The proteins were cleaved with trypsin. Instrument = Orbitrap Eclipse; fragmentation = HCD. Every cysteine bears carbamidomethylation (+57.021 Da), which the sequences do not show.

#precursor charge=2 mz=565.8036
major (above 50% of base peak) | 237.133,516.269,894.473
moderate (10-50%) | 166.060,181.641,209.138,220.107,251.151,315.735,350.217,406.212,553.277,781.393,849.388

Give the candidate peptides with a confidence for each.
1) VHLIDFGMAK | almost certain

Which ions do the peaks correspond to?
406.212 -> y4 | 553.277 -> y5 | 781.393 -> y7 | 894.473 -> y8 | 516.269 -> y9(2+) | 237.133 -> b2 | 350.217 -> b3 | 209.138 -> a2 | 251.151 -> int. HL